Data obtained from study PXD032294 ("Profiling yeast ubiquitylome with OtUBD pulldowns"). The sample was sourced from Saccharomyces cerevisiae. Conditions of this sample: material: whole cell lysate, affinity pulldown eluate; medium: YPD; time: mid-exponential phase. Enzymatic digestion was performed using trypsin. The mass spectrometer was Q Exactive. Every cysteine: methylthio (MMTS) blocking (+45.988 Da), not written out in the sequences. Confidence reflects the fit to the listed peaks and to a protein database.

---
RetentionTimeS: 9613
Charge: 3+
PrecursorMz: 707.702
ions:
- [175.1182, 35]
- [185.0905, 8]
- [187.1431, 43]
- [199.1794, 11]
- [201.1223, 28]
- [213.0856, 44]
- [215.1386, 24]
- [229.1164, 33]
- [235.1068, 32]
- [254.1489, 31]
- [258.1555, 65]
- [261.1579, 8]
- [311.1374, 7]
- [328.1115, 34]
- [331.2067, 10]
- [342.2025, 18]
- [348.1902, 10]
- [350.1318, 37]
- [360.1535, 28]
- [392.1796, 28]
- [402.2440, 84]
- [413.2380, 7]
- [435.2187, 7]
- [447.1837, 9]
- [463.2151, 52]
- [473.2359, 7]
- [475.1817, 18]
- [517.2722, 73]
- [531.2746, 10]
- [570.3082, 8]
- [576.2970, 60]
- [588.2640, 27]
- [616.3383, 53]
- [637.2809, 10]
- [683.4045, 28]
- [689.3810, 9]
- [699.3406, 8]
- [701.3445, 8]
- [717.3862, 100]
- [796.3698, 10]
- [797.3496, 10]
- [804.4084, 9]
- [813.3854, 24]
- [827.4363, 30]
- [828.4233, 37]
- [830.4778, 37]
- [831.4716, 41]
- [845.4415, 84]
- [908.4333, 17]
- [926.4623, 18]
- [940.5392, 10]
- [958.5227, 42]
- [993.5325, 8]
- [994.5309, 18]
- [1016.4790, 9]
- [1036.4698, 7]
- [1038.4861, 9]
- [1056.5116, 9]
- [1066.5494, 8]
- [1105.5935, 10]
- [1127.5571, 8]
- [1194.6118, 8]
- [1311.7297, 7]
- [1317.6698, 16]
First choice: LDYALIDPDFLQTVDAGVR
Reliability: 99%
Other candidates: none found
Theoretical neutral mass: 2120.0790 Da
Protein: Inositol phosphosphingolipids phospholipase C (ISC1, P40015)
Protein positions: 301-319
Taxon: Saccharomyces cerevisiae
Observed mass: 2120.084 Da
Residues whose order the peaks leave open: L1-D2, P8-D9, G17-V18
Peak labels:
175.1182 y1
185.0905 int DP-CO
201.1223 a2
213.0856 int DP
229.1164 b2
235.1068 int YA
261.1579 int FL
328.1115 int DPD
331.2067 y3
342.2025 int LID
348.1902 int YAL
350.1318 int DYA
360.1535 int PDF
392.1796 b3
402.2440 y4
413.2380 int ALID
435.2187 a4
463.2151 b4
473.2359 int PDFL
475.1817 int DPDF
517.2722 y5
576.2970 b5
616.3383 y6
689.3810 b6
717.3862 y7
804.4084 b7
827.4363 y8-H2O
828.4233 y8-NH3
845.4415 y8
958.5227 y9
1016.4790 b9
1105.5935 y10
1317.6698 y12